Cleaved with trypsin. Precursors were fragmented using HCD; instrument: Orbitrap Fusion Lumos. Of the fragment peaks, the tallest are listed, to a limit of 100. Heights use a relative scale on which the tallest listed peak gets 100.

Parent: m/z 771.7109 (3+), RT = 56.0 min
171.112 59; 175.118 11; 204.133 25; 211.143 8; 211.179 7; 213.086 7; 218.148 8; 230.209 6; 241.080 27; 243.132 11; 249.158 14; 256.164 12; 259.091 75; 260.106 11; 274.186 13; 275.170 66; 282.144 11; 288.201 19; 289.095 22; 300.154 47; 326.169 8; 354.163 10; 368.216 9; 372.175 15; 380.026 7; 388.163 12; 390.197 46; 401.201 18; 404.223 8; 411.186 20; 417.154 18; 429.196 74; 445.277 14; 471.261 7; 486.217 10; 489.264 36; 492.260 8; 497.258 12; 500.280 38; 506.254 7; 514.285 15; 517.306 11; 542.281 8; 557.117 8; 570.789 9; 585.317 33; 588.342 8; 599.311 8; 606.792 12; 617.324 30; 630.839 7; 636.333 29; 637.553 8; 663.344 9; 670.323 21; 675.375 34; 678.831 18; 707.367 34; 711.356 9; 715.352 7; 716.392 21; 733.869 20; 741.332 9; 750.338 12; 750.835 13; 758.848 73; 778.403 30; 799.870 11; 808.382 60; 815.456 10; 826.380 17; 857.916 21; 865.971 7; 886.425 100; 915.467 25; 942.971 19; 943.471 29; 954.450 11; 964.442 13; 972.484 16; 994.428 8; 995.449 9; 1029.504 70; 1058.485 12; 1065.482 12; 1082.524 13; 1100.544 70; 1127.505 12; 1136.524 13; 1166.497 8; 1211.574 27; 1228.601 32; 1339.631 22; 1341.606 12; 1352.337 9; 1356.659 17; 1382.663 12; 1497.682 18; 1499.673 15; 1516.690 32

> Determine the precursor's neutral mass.
2312.111 Da = 3 × (m/z − 1.00728).

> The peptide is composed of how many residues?
The peptide is 23 residues long.

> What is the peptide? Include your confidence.
GLEEIGVVC[Carbamidomethyl]QQAGGHAAFVDAGK [near certain, 99%]

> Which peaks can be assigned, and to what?
- 171.112: b2
- 204.133: y2
- 241.080: int. EE-18
- 243.132: int. LE
- 256.164: int. GVV
- 259.091: int. EE
- 260.106: int. VC[Carbamidomethyl]
- 275.170: y3
- 282.144: b3-18
- 289.095: int. C[Carbamidomethyl]Q
- 300.154: b3
- 354.163: int. LEE-18
- 372.175: int. LEE
- 388.163: int. VC[Carbamidomethyl]Q
- 390.197: y4
- 401.201: a4
- 411.186: b4-18
- 417.154: int. C[Carbamidomethyl]QQ
- 429.196: b4
- 489.264: y5
- 506.254: y11-18(2+)
- 514.285: a5
- 542.281: b5
- 636.333: y6
- 670.323: y14-17(2+)
- 678.831: y14(2+)
- 707.367: y7
- 750.338: y15-17(2+)
- 750.835: y15-17(2+) iso1
- 758.848: y15(2+)
- 778.403: y8
- 799.870: y16-17(2+)
- 808.382: y16(2+)
- 857.916: y17(2+)
- 886.425: y18(2+)
- 915.467: y9
- 942.971: y19(2+)
- 943.471: y19(2+) iso1
- 972.484: y10
- 1029.504: y11
- 1082.524: y12-18
- 1100.544: y12
- 1211.574: y13-17
- 1228.601: y13
- 1339.631: y14-17
- 1356.659: y14
- 1499.673: y15-17
- 1516.690: y15

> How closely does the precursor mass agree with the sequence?
Theoretical m/z = 771.7146, thus error = -4.8 ppm.